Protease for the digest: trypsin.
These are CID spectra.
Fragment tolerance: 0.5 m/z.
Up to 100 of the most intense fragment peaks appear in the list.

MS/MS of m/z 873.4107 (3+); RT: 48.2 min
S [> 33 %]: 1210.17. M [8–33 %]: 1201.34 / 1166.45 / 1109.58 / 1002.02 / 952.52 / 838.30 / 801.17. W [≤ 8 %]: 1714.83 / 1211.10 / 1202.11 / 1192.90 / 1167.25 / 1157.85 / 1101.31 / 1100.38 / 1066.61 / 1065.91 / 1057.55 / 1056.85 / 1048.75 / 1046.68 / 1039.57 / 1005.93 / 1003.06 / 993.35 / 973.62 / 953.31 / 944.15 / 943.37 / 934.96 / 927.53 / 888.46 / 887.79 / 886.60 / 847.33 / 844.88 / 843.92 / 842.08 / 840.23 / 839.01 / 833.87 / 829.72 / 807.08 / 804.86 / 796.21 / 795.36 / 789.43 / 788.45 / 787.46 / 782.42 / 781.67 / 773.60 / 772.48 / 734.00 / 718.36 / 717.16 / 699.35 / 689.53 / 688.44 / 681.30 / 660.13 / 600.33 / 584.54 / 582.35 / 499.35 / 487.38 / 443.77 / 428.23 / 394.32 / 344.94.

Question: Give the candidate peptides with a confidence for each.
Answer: SISNSQVEVLENC[+47.9847]GHSVVMERPR 85%

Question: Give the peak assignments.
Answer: y5 (688.44), y5++ (344.94), y6 (787.46), y6++ (394.32), y8++ (487.38), y10++ (584.54), y11++ (660.13), y13++ (781.67), y14++ (838.30), y15++ (887.79), y20++ (1166.45), b10 (1057.55), y21-NH3++ (1201.34), b9-NH3 (927.53), y21-NH3+++ or y21-H2O+++ (801.17), y5 isotope (689.53)

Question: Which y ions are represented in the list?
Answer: y5, y6, y8, y10, y11, y13, y14, y15 and y20.

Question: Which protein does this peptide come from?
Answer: Monoacylglycerol lipase ABHD6 (Abhd6, Q8R2Y0, Mus musculus), residues 292 to 314.

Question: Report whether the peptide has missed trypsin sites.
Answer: No, none.

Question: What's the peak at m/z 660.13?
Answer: m/z 660.13 is identified as y11++, representing the last 11 residues (CGHSVVMERPR), charge 2+.